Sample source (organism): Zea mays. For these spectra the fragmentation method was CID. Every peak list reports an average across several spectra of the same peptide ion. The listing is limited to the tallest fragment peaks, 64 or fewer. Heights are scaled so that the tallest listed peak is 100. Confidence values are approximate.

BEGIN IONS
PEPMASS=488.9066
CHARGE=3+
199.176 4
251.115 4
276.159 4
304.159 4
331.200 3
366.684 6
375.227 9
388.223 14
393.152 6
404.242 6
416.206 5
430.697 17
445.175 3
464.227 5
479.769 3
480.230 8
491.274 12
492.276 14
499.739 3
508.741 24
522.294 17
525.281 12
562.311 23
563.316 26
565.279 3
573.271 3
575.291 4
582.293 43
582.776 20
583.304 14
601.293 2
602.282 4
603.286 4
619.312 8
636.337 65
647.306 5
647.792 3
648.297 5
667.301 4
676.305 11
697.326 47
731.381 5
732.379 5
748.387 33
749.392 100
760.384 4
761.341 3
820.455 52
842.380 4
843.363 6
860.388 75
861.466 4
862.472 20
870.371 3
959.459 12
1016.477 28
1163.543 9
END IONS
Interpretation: IGMFGVYDGHGGVR (confident)
Chemical formula: C65H97N19O18S
Calculated mass: 1463.6980 Da
Explained intensity: 36%
Backbone bonds with an ion: 10 of 13
Peak identities: {"331.200": "y_3 +GVR", "388.223": "y_4 +G", "525.281": "y_5 +H", "697.326": "y_7 +DG", "860.388": "y_8 +Y", "430.697": "y_8++", "959.459": "y_9 +V", "480.230": "y_9++", "1016.477": "y_10 +G", "508.741": "y_10++", "1163.543": "y_11 +F", "647.792": "y_12++ +M", "676.305": "y_13++ +G", "565.279": "y_6-NH3", "842.380": "y_8-H2O", "843.363": "y_8-NH3", "499.739": "y_10-H2O++", "573.271": "y_11-H2O++", "667.301": "y_13-H2O++", "304.159": "int FGV", "393.152": "int GMFG", "648.297": "y_12++ isotope"}